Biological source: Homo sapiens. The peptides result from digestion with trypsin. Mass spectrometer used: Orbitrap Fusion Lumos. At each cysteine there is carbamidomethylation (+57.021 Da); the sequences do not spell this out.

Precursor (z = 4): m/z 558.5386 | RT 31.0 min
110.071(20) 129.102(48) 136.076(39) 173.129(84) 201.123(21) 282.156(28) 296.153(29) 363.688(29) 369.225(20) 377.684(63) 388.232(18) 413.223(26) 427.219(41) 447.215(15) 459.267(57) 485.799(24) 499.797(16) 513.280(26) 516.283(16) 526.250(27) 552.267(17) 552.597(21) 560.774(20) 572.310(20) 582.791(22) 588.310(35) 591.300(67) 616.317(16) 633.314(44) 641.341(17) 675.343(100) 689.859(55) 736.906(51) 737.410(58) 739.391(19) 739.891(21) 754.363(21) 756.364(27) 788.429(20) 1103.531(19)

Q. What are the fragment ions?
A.
- y3 +PPR, 369.225
- y5 +GS, 513.280
- y6 +Q, 641.341
- y7 +D, 756.364
- y8^2 +H, 447.215
- y10^2 +SA, 526.250
- y11^2 +L, 582.791
- y12^2 +T, 633.314
- y13^2 +L, 689.859
- y14^2 +V, 739.391
- b5, 591.300
- b5^2, 296.153
- b6 +Y, 754.363
- b6^2, 377.684
- b7^2 +V, 427.219
- int(LS-CO), 173.129
- int(LS), 201.123
- imm(H), 110.071
- imm(Y), 136.076
- y14^2 M+1, 739.891

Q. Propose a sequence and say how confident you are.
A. AERPHYVLTLSAHDQGSPPR [very high, 99%]